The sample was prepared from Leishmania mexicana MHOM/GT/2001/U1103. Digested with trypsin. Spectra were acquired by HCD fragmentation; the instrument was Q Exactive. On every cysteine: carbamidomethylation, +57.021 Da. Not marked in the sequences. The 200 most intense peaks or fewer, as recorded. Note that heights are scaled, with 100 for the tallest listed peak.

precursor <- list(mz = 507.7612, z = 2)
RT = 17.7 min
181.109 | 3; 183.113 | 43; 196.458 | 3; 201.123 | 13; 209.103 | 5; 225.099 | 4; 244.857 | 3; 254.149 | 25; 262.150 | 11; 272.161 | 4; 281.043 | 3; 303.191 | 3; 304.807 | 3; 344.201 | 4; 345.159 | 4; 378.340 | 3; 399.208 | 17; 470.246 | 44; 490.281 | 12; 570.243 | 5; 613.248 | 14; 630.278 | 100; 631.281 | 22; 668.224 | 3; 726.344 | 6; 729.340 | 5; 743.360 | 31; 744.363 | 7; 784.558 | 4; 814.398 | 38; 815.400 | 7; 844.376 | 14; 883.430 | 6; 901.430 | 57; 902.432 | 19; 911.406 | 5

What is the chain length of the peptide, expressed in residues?
It has 9 residues.

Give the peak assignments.
262.150 y2 +SR | 399.208 y3 +H | 470.246 y4 +A | 630.278 y5 +C | 743.360 y6 +I | 814.398 y7 +A | 901.430 y8 +S | 201.123 b2 +IS | 272.161 b3 +A | 613.248 y5-NH3 | 183.113 b2-H2O | 254.149 b3-H2O | 181.109 AH-CO internal | 209.103 AH internal | 225.099 HS internal | 345.159 AIC internal | 631.281 y5 isotope | 744.363 y6 isotope | 815.400 y7 isotope | 902.432 y8 isotope

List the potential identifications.
* ISAICAHSR [near certain]

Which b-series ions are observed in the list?
b2 and b3.

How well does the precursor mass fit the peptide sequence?
Theoretical m/z 507.7611; mass error +0.2 ppm.

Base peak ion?
m/z 630.278 is identified as y5, representing the last 5 residues (CAHSR), charge 1+.

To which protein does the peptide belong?
Calpain catalytic domain-containing protein (LmxM_30_0440_1, E8NHG6), residues 56 to 64 (other genes whose proteins hold it: 1).